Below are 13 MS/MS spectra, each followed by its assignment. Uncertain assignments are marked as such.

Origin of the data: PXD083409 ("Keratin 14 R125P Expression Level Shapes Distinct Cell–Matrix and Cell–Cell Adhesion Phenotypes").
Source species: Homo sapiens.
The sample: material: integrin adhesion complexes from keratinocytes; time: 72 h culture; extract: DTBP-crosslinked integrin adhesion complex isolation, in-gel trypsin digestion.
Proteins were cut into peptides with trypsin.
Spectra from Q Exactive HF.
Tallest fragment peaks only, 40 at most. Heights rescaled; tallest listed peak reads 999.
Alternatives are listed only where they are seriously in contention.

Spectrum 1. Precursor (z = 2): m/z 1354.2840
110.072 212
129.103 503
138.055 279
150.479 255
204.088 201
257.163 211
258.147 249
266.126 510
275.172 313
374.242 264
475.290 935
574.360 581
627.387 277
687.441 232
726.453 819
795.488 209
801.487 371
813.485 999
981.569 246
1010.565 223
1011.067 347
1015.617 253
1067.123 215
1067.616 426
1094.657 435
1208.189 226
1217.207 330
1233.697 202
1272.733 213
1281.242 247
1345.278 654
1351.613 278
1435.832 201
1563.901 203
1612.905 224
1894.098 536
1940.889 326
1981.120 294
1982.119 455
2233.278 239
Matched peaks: y1-H2O = 129.10 | y2-H2O = 257.16 | y2-NH3 = 258.15 | y2 = 275.17 | y3 = 374.24 | y4 = 475.29 | y5 = 574.36 | b5 = 627.39 | y6 = 687.44 | b6 = 726.45 | y7 = 801.49 | b7 = 813.49 | b9 = 981.57 | b18++ = 1010.57 | b18++ isotope = 1011.07 | y9 = 1015.62 | b19++ = 1067.12 | b19++ isotope = 1067.62 | b10 = 1094.66 | b22-NH3++ = 1208.19 | p-NH3++ = 1345.28 | b13 = 1435.83 | b14 = 1563.90 | y14 = 1612.91 | y17 = 1894.10 | y18 = 1981.12 | y18 isotope = 1982.12
Peptide matches:
1. KLKQEVSPALNNLQQTLNIVTVQK picked at isotope +1 - 0.99
Molecular formula: C119H208N34O37
Share of listed intensity explained: 75%
Neutral mass: 2706.553 Da (M+1 peak)

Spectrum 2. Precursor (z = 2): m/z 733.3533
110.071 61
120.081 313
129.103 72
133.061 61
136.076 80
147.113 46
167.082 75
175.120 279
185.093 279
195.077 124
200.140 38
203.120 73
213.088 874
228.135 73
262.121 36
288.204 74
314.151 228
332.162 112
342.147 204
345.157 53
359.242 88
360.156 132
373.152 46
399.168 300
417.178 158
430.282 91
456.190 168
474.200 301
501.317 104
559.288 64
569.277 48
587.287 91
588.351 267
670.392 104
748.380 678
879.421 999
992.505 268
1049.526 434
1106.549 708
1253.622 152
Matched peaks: immonium F = 120.08 | y1 = 175.12 | a2 = 185.09 | b2-H2O = 195.08 | b2 = 213.09 | internal-GGL = 228.14 | internal-GFG = 262.12 | y2 = 288.20 | a3 = 332.16 | b3-H2O = 342.15 | y3 = 359.24 | b3 = 360.16 | b4-H2O = 399.17 | b4 = 417.18 | y4 = 430.28 | b5-H2O = 456.19 | b5 = 474.20 | y5 = 501.32 | a6 = 559.29 | b6-H2O = 569.28 | b6 = 587.29 | y6 = 588.35 | y7 = 748.38 | y8 = 879.42 | y9 = 992.51 | y10 = 1049.53 | y11 = 1106.55 | y12 = 1253.62
Peptide matches:
1. [Delta:H(2)C(2)]-EGFGGLMC[Carbamidomethyl]SAAAIR - 0.60
Neutral mass: 1464.692 Da

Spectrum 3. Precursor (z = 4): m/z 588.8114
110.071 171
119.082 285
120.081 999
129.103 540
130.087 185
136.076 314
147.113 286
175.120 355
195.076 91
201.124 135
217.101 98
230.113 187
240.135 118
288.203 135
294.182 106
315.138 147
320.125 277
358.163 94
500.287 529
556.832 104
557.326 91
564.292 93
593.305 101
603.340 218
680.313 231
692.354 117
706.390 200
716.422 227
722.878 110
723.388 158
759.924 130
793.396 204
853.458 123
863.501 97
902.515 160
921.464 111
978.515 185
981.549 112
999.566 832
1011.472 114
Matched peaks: immonium H = 110.07 | immonium F = 120.08 | y1-H2O = 129.10 | y1-NH3 = 130.09 | y1 = 147.11 | b2 = 230.11 | y2 = 294.18 | internal-FGD = 320.13 | y8++ = 500.29 | y9++ = 556.83 | internal-PTSH[Carbamidomethyl]L = 593.31 | b7 = 680.31 | internal-PTSH[Carbamidomethyl]LL = 706.39 | b8 = 793.40 | y7 = 902.52 | b9 = 921.46 | y8-H2O = 981.55 | y8 = 999.57
Peptide matches:
1. TQANHGALQFGDIPTSH[Carbamidomethyl]LLFK - 0.35
Neutral mass: 2351.216 Da

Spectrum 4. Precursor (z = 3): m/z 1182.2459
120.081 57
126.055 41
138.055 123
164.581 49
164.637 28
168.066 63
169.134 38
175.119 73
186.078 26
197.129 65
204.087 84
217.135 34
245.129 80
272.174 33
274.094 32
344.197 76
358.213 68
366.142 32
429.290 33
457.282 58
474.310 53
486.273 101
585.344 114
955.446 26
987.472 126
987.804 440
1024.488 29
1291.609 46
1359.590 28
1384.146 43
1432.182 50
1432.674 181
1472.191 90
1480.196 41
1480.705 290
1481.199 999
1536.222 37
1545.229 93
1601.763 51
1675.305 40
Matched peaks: immonium F = 120.08 | a2 = 169.13 | y1 = 175.12 | b2 = 197.13 | b3 = 344.20 | a4 = 429.29 | b4 = 457.28 | b5 = 585.34 | y26++ = 1480.20 | y26++ isotope = 1480.71
Peptide matches:
1. VPFLQPPGQSQLQASYVEFRPSQGC[Carbamidomethyl]SPGYYR picked at isotope +1 - 0.55
Neutral mass: 3543.716 Da (M+1 peak)

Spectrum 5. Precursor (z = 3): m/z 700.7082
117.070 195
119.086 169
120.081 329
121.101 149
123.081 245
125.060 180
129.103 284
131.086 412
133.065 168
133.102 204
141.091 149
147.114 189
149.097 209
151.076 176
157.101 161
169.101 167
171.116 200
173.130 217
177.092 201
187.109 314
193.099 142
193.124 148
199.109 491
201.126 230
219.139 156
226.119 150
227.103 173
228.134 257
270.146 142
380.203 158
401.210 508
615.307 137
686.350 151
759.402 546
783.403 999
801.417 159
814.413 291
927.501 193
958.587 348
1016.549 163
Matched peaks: y1-H2O = 129.10 | y1 = 147.11 | b2 = 270.15 | y7++ = 380.20 | y7 = 759.40 | y10 = 1016.55
Peptide matches:
1. [Acetyl]-VQLNLM[Oxidation]DLVSGIPATQSQK - 0.30
Neutral mass: 2099.103 Da

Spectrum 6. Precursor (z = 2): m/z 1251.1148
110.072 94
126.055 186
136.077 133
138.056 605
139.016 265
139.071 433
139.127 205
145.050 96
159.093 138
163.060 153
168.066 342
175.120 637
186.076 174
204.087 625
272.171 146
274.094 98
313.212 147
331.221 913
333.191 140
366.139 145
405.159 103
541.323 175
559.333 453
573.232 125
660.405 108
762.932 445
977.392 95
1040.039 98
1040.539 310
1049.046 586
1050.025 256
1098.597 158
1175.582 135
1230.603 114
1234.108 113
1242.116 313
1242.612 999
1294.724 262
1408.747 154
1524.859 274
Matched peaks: immonium W = 159.09 | y1 = 175.12 | y2-H2O = 313.21 | y2 = 331.22 | b2 = 405.16 | y4-H2O = 541.32 | y4 = 559.33 | y13++ = 762.93 | b7 = 977.39 | y18-H2O++ = 1040.04 | y18-NH3++ = 1040.54 | y18++ = 1049.05 | y9-NH3 = 1098.60 | p-H2O++ = 1242.12 | p-NH3++ = 1242.61 | y11-NH3 = 1294.72 | y12-NH3 = 1408.75 | y13 = 1524.86
Peptide matches:
1. W[Dioxidation]WQSQNDVNPVSLQLDLDRR - 0.20
2. WW[Dioxidation]QSQNDVNPVSLQLDLDRR - 0.20
Positional isomers that this scan does not fully resolve.
Neutral mass: 2500.215 Da

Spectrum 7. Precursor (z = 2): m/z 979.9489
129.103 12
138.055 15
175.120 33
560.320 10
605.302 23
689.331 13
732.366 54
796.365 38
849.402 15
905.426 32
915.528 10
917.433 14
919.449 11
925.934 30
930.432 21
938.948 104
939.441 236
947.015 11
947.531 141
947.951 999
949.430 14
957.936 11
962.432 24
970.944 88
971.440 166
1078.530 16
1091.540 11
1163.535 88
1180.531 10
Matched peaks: nothing assigned
Peptide matches: no peptide assigned
Neutral mass: 1957.883 Da

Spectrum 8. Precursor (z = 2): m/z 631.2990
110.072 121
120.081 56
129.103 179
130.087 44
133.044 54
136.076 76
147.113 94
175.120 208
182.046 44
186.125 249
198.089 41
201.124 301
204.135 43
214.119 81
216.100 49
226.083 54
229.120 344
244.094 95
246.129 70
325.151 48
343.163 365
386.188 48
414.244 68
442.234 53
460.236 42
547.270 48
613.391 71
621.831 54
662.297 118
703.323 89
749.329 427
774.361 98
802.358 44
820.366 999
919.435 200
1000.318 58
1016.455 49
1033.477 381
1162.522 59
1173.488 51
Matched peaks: y1 = 175.12 | internal-NV-CO = 186.13 | a2 = 201.12 | internal-NV = 214.12 | internal-EN-CO = 216.10 | internal-EN-H2O = 226.08 | b2 = 229.12 | internal-EN = 244.09 | b3-H2O = 325.15 | b3 = 343.16 | y3-NH3 = 386.19 | b4 = 442.23 | y4 = 460.24 | y5 = 547.27 | y6 = 662.30 | y7 = 749.33 | b8 = 802.36 | y8 = 820.37 | y9 = 919.44 | y10-NH3 = 1016.46 | y10 = 1033.48 | y11 = 1162.52
Peptide matches:
1. VENVASS[Formyl]SGPMR - 0.80
Neutral mass: 1260.583 Da

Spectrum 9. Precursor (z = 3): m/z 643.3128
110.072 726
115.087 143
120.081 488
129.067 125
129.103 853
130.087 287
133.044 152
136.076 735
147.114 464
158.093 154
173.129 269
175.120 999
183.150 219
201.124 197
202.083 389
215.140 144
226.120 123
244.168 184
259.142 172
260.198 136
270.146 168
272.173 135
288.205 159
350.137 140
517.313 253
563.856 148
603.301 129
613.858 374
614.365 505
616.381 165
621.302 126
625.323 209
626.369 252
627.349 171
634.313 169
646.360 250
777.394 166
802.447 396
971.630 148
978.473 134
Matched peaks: immonium H = 110.07 | y1-NH3 = 158.09 | y1 = 175.12 | a2 = 183.15 | y2-NH3 = 259.14 | y4 = 517.31 | y5 = 646.36 | y6 = 777.39 | y8 = 978.47
Peptide matches:
1. [Delta:H(2)C(2)]-LAESHVESASNMEQLTR - 0.40
Neutral mass: 1926.917 Da

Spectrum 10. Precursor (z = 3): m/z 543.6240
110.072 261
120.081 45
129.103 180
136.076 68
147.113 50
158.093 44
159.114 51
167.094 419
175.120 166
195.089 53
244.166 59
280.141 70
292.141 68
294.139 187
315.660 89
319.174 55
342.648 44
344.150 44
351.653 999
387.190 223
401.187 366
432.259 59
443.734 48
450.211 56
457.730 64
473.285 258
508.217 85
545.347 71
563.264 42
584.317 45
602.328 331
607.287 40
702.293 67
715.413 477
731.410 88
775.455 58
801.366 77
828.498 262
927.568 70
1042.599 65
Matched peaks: immonium H = 110.07 | y1-NH3 = 158.09 | a1 = 167.09 | y1 = 175.12 | b2 = 292.14 | b5++ = 294.14 | b6-H2O++ = 342.65 | b6++ = 351.65 | b7++ = 401.19 | b4 = 450.21 | b8++ = 457.73 | y5 = 473.29 | internal-PSAHD = 508.22 | y6-H2O = 584.32 | y6 = 602.33 | internal-PSAHDV = 607.29 | b6 = 702.29 | y7 = 715.41 | b7 = 801.37 | y8 = 828.50 | y9 = 927.57 | y10 = 1042.60
Peptide matches:
1. H[Carbamidomethyl]PSAHDVILEGAGLR - 0.75
2. [Carbamidomethyl]-HPSAHDVILEGAGLR - 0.10
Positional isomers that this scan does not fully resolve.
Neutral mass: 1627.850 Da

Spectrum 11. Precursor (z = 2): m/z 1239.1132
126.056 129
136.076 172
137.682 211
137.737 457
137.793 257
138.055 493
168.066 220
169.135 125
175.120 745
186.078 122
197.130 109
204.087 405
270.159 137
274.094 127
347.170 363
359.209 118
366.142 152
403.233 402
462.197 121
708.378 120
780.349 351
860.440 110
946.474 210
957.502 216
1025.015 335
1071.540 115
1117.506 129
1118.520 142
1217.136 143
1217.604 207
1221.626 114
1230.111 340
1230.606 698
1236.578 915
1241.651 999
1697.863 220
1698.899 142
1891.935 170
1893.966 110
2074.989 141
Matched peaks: y1 = 175.12 | y3 = 403.23 | b7 = 780.35 | y7 = 860.44 | y8 = 957.50 | y18++ = 1025.02 | y9 = 1071.54 | p-H2O++ = 1230.11 | p-NH3++ = 1230.61 | b11 = 1236.58 | y11 = 1241.65 | y15 = 1697.86 | b19 = 2074.99
Peptide matches:
1. KANDITDEVLDGLNPIQTDVER + a sodium ion in place of a proton (+21.982 Da) (site open) - 0.40
Neutral mass: 2476.212 Da

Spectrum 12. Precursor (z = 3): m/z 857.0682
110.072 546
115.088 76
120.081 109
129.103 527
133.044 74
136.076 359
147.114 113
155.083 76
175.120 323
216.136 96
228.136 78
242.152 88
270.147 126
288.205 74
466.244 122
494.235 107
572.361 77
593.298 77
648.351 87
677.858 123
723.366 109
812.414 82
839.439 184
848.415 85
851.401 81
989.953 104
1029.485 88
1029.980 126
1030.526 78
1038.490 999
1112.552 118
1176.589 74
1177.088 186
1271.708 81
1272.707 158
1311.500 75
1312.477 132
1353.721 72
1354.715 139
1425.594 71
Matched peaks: immonium H = 110.07 | immonium F = 120.08 | immonium Y = 136.08 | y1 = 175.12 | b2 = 228.14 | internal-QL = 242.15 | a4 = 466.24 | b4 = 494.24 | y11++ = 723.37 | p-NH3+++ = 851.40 | y15++ = 989.95 | y16-H2O++ = 1029.49 | y16-NH3++ = 1029.98 | y16++ = 1038.49
Peptide matches:
1. LNEHPSNNW[Dioxidation]SPQLSYFEYRR - 0.35
Neutral mass: 2568.183 Da

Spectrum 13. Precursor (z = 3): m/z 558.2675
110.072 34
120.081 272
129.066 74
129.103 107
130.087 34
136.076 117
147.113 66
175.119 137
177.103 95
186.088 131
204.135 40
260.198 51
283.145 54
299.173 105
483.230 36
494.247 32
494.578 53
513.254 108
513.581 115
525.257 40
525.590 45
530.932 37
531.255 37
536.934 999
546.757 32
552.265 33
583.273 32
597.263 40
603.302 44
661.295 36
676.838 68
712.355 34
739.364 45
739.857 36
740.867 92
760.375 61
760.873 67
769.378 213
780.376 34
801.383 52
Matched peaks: nothing assigned
Peptide matches: none found
Neutral mass: 1671.781 Da